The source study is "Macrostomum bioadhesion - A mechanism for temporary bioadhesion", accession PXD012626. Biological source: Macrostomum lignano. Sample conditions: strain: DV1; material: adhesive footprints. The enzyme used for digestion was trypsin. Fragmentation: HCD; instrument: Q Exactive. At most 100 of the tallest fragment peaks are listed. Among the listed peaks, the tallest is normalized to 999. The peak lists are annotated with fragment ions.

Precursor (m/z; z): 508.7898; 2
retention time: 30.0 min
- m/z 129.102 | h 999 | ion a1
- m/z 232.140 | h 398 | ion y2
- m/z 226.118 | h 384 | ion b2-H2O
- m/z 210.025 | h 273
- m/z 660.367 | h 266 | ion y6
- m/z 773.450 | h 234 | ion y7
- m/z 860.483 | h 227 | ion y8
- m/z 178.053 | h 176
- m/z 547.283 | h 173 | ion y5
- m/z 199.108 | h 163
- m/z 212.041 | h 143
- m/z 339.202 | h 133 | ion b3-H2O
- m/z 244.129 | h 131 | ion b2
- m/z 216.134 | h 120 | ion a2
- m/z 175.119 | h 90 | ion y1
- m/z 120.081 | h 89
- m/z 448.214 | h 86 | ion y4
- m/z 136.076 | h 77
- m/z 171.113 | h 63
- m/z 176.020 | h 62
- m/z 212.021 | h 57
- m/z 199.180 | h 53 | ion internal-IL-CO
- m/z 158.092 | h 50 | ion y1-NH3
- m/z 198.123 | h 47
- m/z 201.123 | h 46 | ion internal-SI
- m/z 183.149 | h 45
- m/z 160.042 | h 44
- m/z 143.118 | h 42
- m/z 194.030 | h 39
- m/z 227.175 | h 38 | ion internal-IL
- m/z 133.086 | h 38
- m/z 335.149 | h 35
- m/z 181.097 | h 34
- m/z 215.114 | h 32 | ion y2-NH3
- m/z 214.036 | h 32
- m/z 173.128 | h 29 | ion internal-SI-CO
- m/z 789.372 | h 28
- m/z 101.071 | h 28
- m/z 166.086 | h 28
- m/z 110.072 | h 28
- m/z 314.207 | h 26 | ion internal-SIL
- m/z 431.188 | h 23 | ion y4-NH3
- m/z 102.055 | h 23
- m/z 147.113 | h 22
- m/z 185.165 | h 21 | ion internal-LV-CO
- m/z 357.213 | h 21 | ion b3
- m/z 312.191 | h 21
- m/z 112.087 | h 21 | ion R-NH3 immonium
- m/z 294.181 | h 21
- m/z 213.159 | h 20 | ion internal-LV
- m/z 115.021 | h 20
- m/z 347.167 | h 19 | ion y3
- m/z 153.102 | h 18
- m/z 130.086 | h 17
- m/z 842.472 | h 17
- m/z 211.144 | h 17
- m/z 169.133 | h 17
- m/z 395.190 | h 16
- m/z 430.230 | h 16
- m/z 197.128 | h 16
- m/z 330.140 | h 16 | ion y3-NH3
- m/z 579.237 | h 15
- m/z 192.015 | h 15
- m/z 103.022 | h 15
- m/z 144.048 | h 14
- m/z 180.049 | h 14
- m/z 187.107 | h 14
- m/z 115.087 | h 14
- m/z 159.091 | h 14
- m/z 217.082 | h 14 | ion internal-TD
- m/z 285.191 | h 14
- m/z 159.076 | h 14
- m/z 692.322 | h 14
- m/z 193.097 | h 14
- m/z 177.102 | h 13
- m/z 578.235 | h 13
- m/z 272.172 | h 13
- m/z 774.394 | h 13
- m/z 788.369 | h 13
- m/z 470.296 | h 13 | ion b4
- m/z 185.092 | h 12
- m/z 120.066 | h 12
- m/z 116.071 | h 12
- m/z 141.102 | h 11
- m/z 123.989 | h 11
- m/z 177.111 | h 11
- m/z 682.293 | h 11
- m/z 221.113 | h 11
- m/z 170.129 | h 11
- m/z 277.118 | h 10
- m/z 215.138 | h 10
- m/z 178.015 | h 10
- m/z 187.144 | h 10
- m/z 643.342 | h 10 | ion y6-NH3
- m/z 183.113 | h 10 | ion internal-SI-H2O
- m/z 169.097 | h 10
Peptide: [Carbamidomethyl]-VSILVTDGR (90%)
Formula: C43H77N13O15; Share of listed intensity explained: 63%; Bond coverage: 8 of 8; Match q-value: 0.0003; Neutral mass: 1015.565 Da